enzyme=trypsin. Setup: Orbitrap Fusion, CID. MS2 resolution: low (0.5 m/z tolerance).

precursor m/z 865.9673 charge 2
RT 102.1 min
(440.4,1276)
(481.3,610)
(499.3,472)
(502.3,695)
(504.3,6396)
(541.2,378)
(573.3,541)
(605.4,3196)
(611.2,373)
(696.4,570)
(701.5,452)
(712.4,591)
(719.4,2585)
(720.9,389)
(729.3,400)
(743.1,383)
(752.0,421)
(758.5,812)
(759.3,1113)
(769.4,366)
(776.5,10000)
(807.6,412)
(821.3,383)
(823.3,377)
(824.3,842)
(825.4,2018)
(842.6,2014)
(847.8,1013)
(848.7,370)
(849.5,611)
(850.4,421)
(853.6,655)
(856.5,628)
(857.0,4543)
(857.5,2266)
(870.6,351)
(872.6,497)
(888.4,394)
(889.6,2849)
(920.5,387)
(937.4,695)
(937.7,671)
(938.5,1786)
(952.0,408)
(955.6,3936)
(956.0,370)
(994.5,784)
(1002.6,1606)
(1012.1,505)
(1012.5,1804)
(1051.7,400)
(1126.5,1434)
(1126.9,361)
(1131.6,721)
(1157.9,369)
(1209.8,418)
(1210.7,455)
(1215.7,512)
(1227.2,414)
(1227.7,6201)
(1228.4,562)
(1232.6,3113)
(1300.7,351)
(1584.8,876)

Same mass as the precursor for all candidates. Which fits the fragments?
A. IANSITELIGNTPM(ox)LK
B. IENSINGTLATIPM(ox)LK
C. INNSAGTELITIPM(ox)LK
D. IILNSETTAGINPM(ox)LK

A

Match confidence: 0.99
Peak labels: 481.3 (b5-H2O); 499.3 (b5); 504.3 (y4); 605.4 (y5); 712.4 (b7-NH3); 719.4 (y6); 729.3 (b7); 758.5 (y7-H2O); 759.3 (y7-NH3); 776.5 (y7); 824.3 (b8-H2O); 825.4 (b8-NH3); 842.6 (b8); 857.0 (parent-H2O 2+); 889.6 (y8); 938.5 (b9-NH3); 955.6 (b9); 994.5 (b10-H2O); 1002.6 (y9); 1012.5 (b10); 1126.5 (b11); 1131.6 (y10); 1209.8 (b12-H2O); 1210.7 (b12-NH3); 1215.7 (y11-NH3); 1227.7 (b12); 1232.6 (y11); 1584.8 (b15)